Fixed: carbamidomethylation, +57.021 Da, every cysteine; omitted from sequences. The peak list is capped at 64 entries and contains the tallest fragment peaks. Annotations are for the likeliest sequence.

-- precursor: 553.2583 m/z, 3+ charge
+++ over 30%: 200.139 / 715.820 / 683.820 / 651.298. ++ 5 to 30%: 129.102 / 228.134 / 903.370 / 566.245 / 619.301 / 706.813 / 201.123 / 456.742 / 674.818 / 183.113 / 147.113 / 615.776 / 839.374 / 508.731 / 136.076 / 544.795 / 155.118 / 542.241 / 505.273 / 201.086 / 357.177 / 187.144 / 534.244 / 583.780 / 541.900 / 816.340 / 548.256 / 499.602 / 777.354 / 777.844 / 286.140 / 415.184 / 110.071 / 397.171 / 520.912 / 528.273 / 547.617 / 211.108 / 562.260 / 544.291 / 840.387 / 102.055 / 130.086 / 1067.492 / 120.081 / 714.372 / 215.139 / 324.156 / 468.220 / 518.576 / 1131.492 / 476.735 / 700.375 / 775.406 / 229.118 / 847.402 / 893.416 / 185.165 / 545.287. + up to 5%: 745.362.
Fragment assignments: 147.113 y1+; 816.340 y6+; 903.370 y7+; 508.731 y8++; 1131.492 y9+; 566.245 y9++; 615.776 y10++; 651.298 y11++; 715.820 y12++; 228.134 b2+; 357.177 b3+; 129.102 y1-H2O+; 130.086 y1-NH3+; 839.374 y7-CH4SO+; 476.735 y8-CH4SO++; 1067.492 y9-CH4SO+; 534.244 y9-CH4SO++; 583.780 y10-CH4SO++; 619.301 y11-CH4SO++; 683.820 y12-CH4SO++; 706.813 y12-H2O++; 211.108 b2-NH3+; 200.139 a2+; 183.113 int. IS-H2O; 201.086 int. EA; 201.123 int. IS; 229.118 int. DI; 286.140 int. AVD; 415.184 int. EAVD; 102.055 imm. E; 840.387 y7-CH4SO+ isotope
Candidates, best first: {"NLEAVDISSKCM(ox)M(ox)K": 0.99}
Explained intensity: 67%; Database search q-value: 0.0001; Measured neutral mass: 1656.753 Da

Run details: Conditions of this sample: run type: standard; material: synthetic tryptic peptide pool. Mass spectrometer: Orbitrap Fusion ETD. Fragmentation method: HCD. Origin: chemical peptide synthesis.